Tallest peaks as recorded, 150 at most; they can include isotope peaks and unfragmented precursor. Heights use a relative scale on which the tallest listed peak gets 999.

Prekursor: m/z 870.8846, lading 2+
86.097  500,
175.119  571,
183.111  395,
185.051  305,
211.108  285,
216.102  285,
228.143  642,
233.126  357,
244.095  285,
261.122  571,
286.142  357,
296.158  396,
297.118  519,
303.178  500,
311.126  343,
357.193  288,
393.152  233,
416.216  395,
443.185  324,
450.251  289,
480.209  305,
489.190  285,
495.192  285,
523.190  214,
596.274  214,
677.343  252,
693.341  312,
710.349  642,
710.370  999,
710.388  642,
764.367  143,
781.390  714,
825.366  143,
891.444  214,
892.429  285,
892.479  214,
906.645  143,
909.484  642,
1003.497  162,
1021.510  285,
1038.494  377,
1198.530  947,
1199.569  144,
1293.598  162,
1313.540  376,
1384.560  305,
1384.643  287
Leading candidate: LNEADC[+57.0215]EQAPYFQR [confident, 99%]
Chemical formula: C74H109N21O26S | Explained intensity: 37% | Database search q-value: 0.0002 | Taxon: Bacillus subtilis | Neutral mass: 1739.755 Da | Stretches of unproven order: L1-A4, E7-Q8, P10-Y11
Labelled peaks:
- imm. L/I, 86.10
- y1, 175.12
- b2-NH3, 211.11
- y2, 303.18
- y3, 450.25
- y4-NH3, 596.27
- y5-NH3, 693.34
- y5, 710.37
- y6-NH3, 764.37
- y6, 781.39
- y7-NH3, 892.43
- y8, 1038.49
- y9, 1198.53
- y10, 1313.54

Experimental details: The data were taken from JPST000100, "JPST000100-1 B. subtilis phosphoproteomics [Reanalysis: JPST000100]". The analysed material came from Bacillus subtilis. Conditions of this sample: extract: phosphopeptide enrichment. The peptides result from digestion with trypsin. MS/MS acquired on TripleTOF 5600.